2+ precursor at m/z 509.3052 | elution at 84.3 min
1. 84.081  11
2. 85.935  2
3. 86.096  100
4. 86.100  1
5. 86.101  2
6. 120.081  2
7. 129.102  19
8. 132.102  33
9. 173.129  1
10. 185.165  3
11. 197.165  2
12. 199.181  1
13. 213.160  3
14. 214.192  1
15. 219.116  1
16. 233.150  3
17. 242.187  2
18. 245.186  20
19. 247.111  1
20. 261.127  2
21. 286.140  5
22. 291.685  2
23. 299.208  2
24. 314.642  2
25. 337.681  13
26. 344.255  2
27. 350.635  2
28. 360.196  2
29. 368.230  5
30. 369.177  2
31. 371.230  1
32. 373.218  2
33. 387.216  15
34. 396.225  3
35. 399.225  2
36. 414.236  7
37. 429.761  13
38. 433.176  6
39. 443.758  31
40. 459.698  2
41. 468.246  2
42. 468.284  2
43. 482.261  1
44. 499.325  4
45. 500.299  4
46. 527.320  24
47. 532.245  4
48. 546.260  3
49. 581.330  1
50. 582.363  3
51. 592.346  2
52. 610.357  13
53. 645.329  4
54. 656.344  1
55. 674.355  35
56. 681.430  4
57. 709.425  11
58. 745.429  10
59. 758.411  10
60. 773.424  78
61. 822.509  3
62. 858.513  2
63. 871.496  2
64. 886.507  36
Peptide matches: {"KLGDLM(+15.99)VLL": "99%"}
Chemical formula: C46H84N10O13S | Calculated monoisotopic mass: 1016.5940 Da | Error: +1.8 ppm | Explained intensity: 85% | Bonds covered: 7 of 8 | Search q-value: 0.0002 | Taxon: Homo sapiens | Precursor neutral mass: 1016.596 Da
Labelled peaks: imm. L/I 86.096; b7 773.424; b8 886.507; b6 674.355; y1 132.102; b8^2+ 443.758; b5 527.320; y2 245.186; b7^2+ 387.216; b6^2+ 337.681; b6-CH4SO 610.357; imm. K-NH3 84.081; b7-CH4SO 709.425; a7 745.429; y7-H2O 758.411; b4 414.236; GDLM(+15.99) internal 433.176; LGD internal 286.140; parent-H2O^2+ 500.299; a5 499.325; b8-CH4SO 822.509; b4-H2O 396.225; VL internal 213.160; VL-CO internal 185.165; b2 242.187; y8-H2O 871.496; LM(+15.99) internal 261.127; LGDL internal 399.225; y3 344.255; b3 299.208; LM(+15.99)V internal 360.196; a8 858.513; M(+15.99)V-CO internal 219.116; M(+15.99)V internal 247.111; a2 214.192; b6-H2O 656.344

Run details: Source organism: Homo sapiens. Sample conditions: run type: fraction series; strain: SK-N-MC expressing HLA-A*02:01; material: cells; health: Ewing sarcoma; treatment: interferon gamma; dose: 100 IU/mL; time: 24 h; extract: HLA class I peptides (bb7.2 immunoprecipitation); fraction: 4. The peptides were not produced by a protease digestion step. Instrument: Orbitrap Fusion (fragmentation by HCD).